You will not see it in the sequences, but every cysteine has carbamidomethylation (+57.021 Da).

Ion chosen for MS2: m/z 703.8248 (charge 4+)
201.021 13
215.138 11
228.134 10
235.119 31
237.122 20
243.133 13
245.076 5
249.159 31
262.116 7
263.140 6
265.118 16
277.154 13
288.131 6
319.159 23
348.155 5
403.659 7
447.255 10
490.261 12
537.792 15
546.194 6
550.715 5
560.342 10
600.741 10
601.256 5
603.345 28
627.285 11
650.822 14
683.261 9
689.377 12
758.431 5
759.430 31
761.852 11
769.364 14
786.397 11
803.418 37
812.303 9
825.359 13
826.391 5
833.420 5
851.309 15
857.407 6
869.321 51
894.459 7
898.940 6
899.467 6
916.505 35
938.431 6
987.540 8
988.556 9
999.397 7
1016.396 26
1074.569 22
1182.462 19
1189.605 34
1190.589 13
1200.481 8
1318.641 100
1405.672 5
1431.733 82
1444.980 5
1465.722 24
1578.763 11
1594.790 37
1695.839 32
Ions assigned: int IE-CO (215.138); int LN (228.134); b2 (235.119); int TY-CO (237.122); int IE (243.133); int DE (245.076); int YI-CO (249.159); int TY (265.118); int YI (277.154); y3 (319.159); y4 (447.255); y10^2 (537.792); y5 (560.342); b10-H2O^2 (600.741); y12-H2O^2 (650.822); b5 (683.261); y6 (689.377); y7-NH3 (786.397); y7 (803.418); b6 (812.303); b7-H2O (851.309); b7 (869.321); y16^2 (898.940); y8-NH3 (899.467); y8 (916.505); y9 (987.540); b8 (1016.396); y10 (1074.569); y11 (1189.605); b10-H2O (1200.481); y12 (1318.641); y13 (1431.733); y14 (1594.790); y15 (1695.839)
Match: HPWM(+15.99)DEGFTTYIEDSALNELKGDK (0.98)
Modified residues: oxidation on M4
Error: +0.1 ppm
Intensity explained: 71%
Backbone bonds with an ion: 18 of 23
Order not fixed by the main ion series: H1-P2, W3-D5, G22-K24

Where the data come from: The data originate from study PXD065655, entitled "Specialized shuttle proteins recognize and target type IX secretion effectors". The sample under study is from Flavobacterium johnsoniae. Sample conditions: strain: CJ1827 (streptomycin-resistant derivative of ATCC 17061); material: cell lysate; medium: Casitone Yeast Extract (CYE); extract: anti-GFP co-immunoprecipitation after DSSO cross-linking. The digestion used trypsin. Note that the instrument was Q Exactive Plus. Charge deconvolution was applied to those fragments whose charge was readable.